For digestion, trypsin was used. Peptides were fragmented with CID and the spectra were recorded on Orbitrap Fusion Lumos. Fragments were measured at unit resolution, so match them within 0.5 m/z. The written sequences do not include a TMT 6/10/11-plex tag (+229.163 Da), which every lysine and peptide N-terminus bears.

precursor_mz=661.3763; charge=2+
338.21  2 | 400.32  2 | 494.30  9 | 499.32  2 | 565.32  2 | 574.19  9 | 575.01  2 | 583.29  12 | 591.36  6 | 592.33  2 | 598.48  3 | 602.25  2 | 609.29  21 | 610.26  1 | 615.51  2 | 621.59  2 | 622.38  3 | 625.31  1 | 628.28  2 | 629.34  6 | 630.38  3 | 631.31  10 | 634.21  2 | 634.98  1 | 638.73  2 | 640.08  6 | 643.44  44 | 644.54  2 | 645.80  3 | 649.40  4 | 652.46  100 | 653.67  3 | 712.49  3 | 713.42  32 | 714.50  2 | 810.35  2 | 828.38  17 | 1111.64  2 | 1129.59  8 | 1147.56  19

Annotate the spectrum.
y3 +YRR 494.30, y4 +D 609.29, b3 +AVV 499.32, b4 +V 598.48, b5 +D 713.42, b6 +D 828.38, b8 +YR 1147.56, b8++ 574.19, y4-H2O 591.36, b8-H2O 1129.59, precursor-H2O++ 652.46, y4 isotope 610.26, b5 isotope 714.50

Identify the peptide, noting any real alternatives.
1. AVVVDDYRR 99%

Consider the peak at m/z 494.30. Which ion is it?
Assignment for m/z 494.30: y3, i.e. the last 3 residues (YRR), charge 1+.

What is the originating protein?
WD repeat-containing protein 55 (WDR55, Q9H6Y2), residues 329 to 337.

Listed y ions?
y3 and y4.

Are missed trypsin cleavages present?
1, after R8.